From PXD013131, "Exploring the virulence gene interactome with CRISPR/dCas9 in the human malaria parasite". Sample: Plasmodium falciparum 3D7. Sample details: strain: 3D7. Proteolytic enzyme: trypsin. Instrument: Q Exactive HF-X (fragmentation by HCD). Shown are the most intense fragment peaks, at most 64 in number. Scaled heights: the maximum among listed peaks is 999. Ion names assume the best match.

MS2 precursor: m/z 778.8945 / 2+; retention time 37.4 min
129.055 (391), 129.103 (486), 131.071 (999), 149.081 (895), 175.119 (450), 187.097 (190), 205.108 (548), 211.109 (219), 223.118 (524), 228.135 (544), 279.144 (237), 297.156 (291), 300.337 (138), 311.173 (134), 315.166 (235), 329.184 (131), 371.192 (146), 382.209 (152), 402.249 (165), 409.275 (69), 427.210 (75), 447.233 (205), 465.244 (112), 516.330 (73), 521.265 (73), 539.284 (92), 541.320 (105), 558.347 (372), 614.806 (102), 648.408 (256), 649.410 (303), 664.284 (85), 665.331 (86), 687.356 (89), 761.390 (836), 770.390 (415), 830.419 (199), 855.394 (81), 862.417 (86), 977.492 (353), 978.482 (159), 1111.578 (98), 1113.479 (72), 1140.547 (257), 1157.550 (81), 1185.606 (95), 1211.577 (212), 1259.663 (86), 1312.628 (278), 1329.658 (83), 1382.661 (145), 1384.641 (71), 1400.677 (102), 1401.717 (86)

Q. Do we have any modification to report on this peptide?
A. No reportable modification.

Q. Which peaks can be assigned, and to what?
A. 228.135 -> b2, 175.119 -> y1, 770.390 -> parent-17(2+), 558.347 -> y4, 977.492 -> y8-17, 1312.628 -> y11-17, 1140.547 -> y9-17, 211.109 -> b2-17, 1211.577 -> y10-17, 830.419 -> y7-17, 402.249 -> y3, 382.209 -> b4-18, 1382.661 -> b12, 311.173 -> b3-18, 329.184 -> b3, 541.320 -> y4-17, 614.806 -> y10(2+), 665.331 -> y11(2+), 1329.658 -> y11

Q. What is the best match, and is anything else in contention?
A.
1. VQTAYFSSDRINR - 99%

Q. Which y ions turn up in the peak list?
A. y1, y3, y4, y10 and y11.

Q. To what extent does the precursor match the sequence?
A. The calculated m/z comes out at 778.8944, for an error of +0.1 ppm.

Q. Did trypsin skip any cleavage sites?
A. 1, located after R10.

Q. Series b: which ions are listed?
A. b2, b3 and b12.